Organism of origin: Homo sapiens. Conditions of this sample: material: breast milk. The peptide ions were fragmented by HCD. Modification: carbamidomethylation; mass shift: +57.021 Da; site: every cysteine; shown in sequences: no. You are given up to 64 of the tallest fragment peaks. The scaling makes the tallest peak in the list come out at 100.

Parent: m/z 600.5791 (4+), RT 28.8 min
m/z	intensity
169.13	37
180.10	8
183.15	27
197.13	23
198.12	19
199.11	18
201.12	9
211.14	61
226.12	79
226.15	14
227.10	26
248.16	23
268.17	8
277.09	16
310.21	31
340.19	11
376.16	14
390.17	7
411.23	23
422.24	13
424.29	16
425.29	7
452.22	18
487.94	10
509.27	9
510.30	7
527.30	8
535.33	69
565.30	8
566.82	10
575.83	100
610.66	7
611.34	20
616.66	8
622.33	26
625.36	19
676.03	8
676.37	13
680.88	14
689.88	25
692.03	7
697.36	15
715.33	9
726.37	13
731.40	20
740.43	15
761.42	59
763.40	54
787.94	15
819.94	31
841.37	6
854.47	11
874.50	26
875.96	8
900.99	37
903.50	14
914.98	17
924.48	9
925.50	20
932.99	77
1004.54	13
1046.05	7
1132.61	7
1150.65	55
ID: LPVPQPEIM(ox)EVPKAKDTVYTK (near certain)
Modified residues: oxidation on M9 | Calculated monoisotopic mass: 2398.2818 Da | Intensity explained: 87% | Protein: Beta-casein (CSN2, P05814) | Organism: Homo sapiens | Stretches of unproven order: L1-P2, P4-Q5, P6-E7, T20-K21
Annotation:
575.83  y10++
226.12  int(PQ)
932.99  y16++
535.33  b5
211.14  b2
761.42  b7
1150.65  y10
763.40  y13++
169.13  int(PV-CO)
900.99  y16-CH4SO++
310.21  b3
819.94  y14++
183.15  a2
227.10  int(PE)
622.33  y16+++
874.50  b8
689.88  y12++
248.16  y2
197.13  int(PV)
411.23  y3
731.40  y13-CH4SO++
925.50  y8
611.34  y5
198.12  int(PQ-CO)
625.36  y11++
199.11  int(PE-CO)
452.22  int(PQPE)
277.09  int(M(ox)E)
787.94  y14-CH4SO++
697.36  y18+++
680.88  y12-H2O++
376.16  int(M(ox)EV)
726.37  y6
422.24  int(PVPQ)
340.19  int(PEI)
854.47  y7
566.82  y10-H2O++
924.48  y16-NH3++
715.33  int(PEIM(ox)EV)
201.12  int(TV)
509.27  y13+++
527.30  y9++
565.30  int(PQPEI)
510.30  y4
390.17  int(EIM(ox))
425.29  int(PKAK)